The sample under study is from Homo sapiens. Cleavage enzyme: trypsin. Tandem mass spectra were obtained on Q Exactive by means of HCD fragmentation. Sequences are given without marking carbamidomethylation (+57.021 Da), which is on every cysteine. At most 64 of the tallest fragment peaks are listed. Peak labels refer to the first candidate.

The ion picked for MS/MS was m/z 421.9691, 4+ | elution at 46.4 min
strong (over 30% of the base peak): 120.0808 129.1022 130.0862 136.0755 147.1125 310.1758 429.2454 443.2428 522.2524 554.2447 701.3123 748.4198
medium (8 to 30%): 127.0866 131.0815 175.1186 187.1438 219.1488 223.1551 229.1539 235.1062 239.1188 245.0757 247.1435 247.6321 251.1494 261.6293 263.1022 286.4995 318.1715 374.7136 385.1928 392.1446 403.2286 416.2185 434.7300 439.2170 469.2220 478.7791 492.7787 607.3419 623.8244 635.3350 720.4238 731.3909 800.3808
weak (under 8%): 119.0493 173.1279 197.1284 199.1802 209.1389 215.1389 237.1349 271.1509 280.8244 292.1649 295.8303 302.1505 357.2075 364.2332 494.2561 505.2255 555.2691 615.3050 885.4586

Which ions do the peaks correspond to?
136.0755 (immonium Y), 120.0808 (immonium F), 129.1022 (y1-H2O), 748.4198 (b6), 443.2428 (b7(2+)), 310.1758 (y2), 701.3123 (y5), 147.1125 (y1), 522.2524 (b4), 554.2447 (y4), 130.0862 (y1-NH3), 318.1715 (b5(2+)), 635.3350 (b5), 623.8244 (b10(2+)), 720.4238 (a6), 434.7300 (b7-NH3(2+)), 263.1022 (internal FD), 392.1446 (internal FDE), 492.7787 (b8(2+)), 251.1494 (internal HL), 731.3909 (b6-NH3), 245.0757 (internal DE), 223.1551 (internal HL-CO), 416.2185 (b10(3+)), 385.1928 (b3), 374.7136 (b6(2+)), 607.3419 (a5), 261.6293 (b4(2+)), 800.3808 (y6), 439.2170 (y3), 235.1062 (internal FD-CO), 469.2220 (y7(2+)), 219.1488 (internal VF-CO), 247.1435 (internal VF), 295.8303 (b7(3+)), 271.1509 (b2), 292.1649 (y2-H2O), 237.1349 (internal HV), 505.2255 (b4-NH3), 364.2332 (internal HLL), 209.1389 (internal HV-CO), 615.3050 (b10-NH3(2+)), 494.2561 (a4)

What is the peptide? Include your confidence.
NRNHLLHVFDEYK [0.99]

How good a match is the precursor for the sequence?
We calculate m/z 421.9693, so the error is -0.5 ppm.

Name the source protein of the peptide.
Annexin A4 (ANXA4, P09525), residues 201 to 213.